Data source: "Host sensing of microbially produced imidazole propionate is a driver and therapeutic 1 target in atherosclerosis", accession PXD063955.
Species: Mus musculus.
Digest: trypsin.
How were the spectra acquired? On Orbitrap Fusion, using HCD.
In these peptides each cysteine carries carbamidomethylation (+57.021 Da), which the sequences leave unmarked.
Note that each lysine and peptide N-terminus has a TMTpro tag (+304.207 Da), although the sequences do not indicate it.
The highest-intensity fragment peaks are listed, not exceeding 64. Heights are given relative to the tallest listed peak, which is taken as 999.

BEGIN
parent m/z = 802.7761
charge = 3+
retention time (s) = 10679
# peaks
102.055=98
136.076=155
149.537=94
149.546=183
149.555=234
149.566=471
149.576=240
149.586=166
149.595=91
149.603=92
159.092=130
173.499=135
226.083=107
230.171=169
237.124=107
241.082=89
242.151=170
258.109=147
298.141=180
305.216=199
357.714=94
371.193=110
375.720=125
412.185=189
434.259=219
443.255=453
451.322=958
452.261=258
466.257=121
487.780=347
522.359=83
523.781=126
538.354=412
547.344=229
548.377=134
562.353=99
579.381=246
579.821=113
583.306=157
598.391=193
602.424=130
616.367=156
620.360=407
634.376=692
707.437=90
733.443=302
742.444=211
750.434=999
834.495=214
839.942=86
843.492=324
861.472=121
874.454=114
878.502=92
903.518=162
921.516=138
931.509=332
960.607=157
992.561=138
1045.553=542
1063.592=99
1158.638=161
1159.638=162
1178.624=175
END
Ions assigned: y1 at 451.322, y2 at 538.354, y4 at 750.434, y4++ at 375.720, y5 at 878.502, b1 at 434.259, b2 at 547.344, b3 at 634.376, b6 at 931.509, b7 at 1045.553, b8 at 1158.638, y5-NH3 at 861.472, b3-H2O at 616.367, a6 at 903.518, int PAE at 298.141, int LQE at 371.193, int PAEN at 412.185, immonium E at 102.055, tag ion at 305.216, b8 13C at 1159.638
Plausible peptides:
1. EISPAENILQEQPDSK (99%)
Elemental formula: C92[13C]14H174N22[15N]4O36
Calculated monoisotopic mass: 2405.2935 Da
Precursor mass error: +5.4 ppm
Protein: Mitotic checkpoint serine/threonine-protein kinase BUB1 beta (Bub1b, Q9Z1S0)
Residues: 500-515
Species: Mus musculus
Residues whose order the peaks leave open: P4-E6, L9-E11, P13-D14